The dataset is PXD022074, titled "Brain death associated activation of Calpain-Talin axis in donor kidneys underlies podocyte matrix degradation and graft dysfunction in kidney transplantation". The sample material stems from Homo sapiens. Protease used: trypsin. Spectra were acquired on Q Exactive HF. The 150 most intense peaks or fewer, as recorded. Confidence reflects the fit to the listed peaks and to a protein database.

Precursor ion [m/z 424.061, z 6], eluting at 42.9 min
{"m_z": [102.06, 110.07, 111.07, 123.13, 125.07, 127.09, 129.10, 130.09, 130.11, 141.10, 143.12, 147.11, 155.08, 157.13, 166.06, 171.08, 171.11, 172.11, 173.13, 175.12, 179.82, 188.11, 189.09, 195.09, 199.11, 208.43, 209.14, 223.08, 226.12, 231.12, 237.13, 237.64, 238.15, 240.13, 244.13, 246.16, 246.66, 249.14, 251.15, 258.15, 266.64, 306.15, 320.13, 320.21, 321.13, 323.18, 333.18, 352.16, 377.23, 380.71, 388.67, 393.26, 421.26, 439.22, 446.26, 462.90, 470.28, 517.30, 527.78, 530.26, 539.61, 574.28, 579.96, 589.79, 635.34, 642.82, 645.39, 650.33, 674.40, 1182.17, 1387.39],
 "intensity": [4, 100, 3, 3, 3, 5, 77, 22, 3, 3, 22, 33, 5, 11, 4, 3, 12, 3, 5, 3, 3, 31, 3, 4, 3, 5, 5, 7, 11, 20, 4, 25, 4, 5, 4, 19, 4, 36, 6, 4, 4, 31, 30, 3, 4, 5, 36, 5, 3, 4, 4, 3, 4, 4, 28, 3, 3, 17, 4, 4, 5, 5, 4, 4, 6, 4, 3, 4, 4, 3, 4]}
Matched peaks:
147.11 y1
333.18 y3
446.26 y4
517.30 y5
645.39 y6
380.71 y7^2+
589.79 y11^2+
439.22 y12^3+
462.90 y13^3+
579.96 y16^3+
323.18 b3
470.28 b9^2+
129.10 y1-H2O
130.09 y1-NH3
258.15 y2-H2O
530.26 y10-H2O^2+
249.14 b2-NH3
125.07 b2-NH3^2+
306.15 b3-NH3
251.15 b5-H2O^2+
127.09 internal-GP-CO
143.12 internal-GL-CO
155.08 internal-GP
171.11 internal-GL
195.09 internal-HG
209.14 internal-HV-CO
237.13 internal-HV
244.13 internal-DK
352.16 internal-HVD
421.26 internal-GLLH
102.06 imm. E
110.07 imm. H
111.07 imm. H isotope
130.11 y1-H2O isotope
Top candidate: KHGPVGLLHVDAHTDTTDKALGEK
Conf.: 0.99
Mods: none | Elemental formula: C110H179N33O36 | Calculated mass: 2538.3190 Da | Matched intensity: 66% | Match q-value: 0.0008 | Protein match: Guanidino acid hydrolase, mitochondrial (AGMAT, Q9BSE5) | Location: 175-198 | Organism: Homo sapiens | Observed mass: 2538.322 Da | Residues whose order the peaks leave open: K1-G3, P4-L8, V10-D11, T14-T17, G22-E23